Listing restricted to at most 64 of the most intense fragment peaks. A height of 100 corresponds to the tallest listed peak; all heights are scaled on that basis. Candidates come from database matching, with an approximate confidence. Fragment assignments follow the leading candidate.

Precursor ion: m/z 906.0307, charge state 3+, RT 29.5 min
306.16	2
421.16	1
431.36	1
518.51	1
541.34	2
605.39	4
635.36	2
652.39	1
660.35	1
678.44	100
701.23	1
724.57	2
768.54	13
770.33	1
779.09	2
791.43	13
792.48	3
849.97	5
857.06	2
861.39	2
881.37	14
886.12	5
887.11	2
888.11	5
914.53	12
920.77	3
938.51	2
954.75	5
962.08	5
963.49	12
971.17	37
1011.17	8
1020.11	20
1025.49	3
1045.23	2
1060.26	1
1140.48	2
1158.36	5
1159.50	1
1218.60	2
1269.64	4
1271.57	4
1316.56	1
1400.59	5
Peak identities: 306.16 is y_2 | 678.44 is y_5 | 791.43 is y_6 | 1316.56 is y_11 | 724.57 is y_12^2 | 431.36 is b_2 | 605.39 is b_4 | 768.54 is b_5 | 938.51 is b_7 | 1025.49 is b_8 | 1140.48 is b_9 | 1269.64 is b_10 | 1400.59 is b_11 | 963.49 is b_16^2 | 1020.11 is b_17^2 | 1271.57 is b_21^2 | 1218.60 is y_11-H3PO4 | 849.97 is b_15-H3PO4^2 | 914.53 is b_16-H3PO4^2 | 971.17 is b_17-H3PO4^2 | 1011.17 is b_17-H2O^2
Match: (tmt)-SNSSYLGSDEMGS(ph)GDELPC(cam)DMR 99%
Molecular formula: C102[13C]4H168N28[15N]O46PS3; Calculated monoisotopic mass: 2715.0703 Da; Mass error: +0.0 ppm; Matched intensity: 78%; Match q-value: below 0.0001; Measured neutral mass: 2715.070 Da; Order not shown by the fragments: S1-N2, L6-G7, G12-E16, P18-D20

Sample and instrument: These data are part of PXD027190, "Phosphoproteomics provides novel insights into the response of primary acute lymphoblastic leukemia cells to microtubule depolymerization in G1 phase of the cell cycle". The material is from Homo sapiens. Experimental condition: strain: ALL-5 primary acute lymphoblastic leukemia cells; material: cells (G1 phase, elutriated); health: acute lymphoblastic leukemia; medium: Iscove's Modified Dulbecco's Medium with supplements; extract: phosphopeptide enriched (TiO2 and Fe-NTA). The digesting enzyme was trypsin. The data come from Orbitrap Fusion Lumos. Fragment tolerance: 0.5 m/z.